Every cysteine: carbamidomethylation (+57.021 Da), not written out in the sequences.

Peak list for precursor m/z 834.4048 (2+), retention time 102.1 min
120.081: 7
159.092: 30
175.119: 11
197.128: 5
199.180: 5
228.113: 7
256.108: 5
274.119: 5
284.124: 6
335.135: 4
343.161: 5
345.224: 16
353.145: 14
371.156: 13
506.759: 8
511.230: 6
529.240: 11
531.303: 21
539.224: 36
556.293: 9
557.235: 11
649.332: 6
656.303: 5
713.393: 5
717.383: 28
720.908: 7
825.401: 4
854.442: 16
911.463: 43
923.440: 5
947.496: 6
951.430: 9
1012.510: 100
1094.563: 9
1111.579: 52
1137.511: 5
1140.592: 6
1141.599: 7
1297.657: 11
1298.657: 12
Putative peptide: (-17.03)-QATSWVTGHWWGLR 0.99
Intensity explained: 88%
Observed mass: 1666.795 Da
Fragment matches: 159.092 (immonium W); 175.119 (y1); 256.108 (internal-SW-H2O); 274.119 (internal-SW); 284.124 (b3); 343.161 (a4); 345.224 (y3); 353.145 (b4-H2O); 371.156 (b4); 506.759 (y8^2); 529.240 (a5); 531.303 (y4); 539.224 (b5-H2O); 556.293 (y9^2); 557.235 (b5); 649.332 (y10^2); 656.303 (b6); 717.383 (y5); 825.401 (precursor-H2O^2); 854.442 (y6); 911.463 (y7); 923.440 (a9); 951.430 (b9); 1012.510 (y8); 1094.563 (y9-NH3); 1111.579 (y9); 1137.511 (b10); 1297.657 (y10); 1298.657 (y10 13C)

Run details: Taxonomy: Mus musculus. Sample details: strain: Min6; material: pancreatic beta cell line cells; treatment: anti-Flag pull-down; extract: Flag immunoprecipitation eluate. Proteolytic enzyme: trypsin. Instrument: Orbitrap Fusion Lumos; fragmentation: HCD.